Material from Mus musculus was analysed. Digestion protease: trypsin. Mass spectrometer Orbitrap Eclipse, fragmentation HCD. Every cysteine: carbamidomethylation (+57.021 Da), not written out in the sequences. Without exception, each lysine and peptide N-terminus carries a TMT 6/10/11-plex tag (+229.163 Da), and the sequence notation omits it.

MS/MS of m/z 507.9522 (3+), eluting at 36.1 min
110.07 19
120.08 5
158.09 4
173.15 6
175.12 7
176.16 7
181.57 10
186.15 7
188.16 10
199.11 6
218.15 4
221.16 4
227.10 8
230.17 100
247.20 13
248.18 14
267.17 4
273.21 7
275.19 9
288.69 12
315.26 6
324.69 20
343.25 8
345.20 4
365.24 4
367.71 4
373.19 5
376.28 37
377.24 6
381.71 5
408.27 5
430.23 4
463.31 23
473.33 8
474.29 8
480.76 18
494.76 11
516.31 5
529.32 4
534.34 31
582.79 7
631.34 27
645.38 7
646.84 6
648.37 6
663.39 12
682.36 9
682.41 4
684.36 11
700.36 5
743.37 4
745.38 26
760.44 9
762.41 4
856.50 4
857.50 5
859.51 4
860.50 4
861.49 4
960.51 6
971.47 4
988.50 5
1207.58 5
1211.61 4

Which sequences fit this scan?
{"FRDNPEASK": 0.99}

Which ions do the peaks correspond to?
120.08 = Imm-F, 230.17 = cleaved tag, 267.17 = b2++, 324.69 = b3++, 373.19 = b4-NH3++, 376.28 = y1+, 377.24 = b1+, 381.71 = b4++, 430.23 = b5++, 463.31 = y2+, 494.76 = b6++, 516.31 = b2-NH3+, 534.34 = y3+, 631.34 = b3-NH3+, 645.38 = y4-H2O+, 648.37 = b3+, 663.39 = y4+, 745.38 = b4-NH3+, 760.44 = y5+, 762.41 = b4+, 960.51 = a6+, 971.47 = b6-NH3+, 988.50 = b6+

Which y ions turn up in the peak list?
y1, y2, y3, y4 and y5.

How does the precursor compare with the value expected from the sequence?
Error -0.3 ppm vs. calculated m/z 507.9524.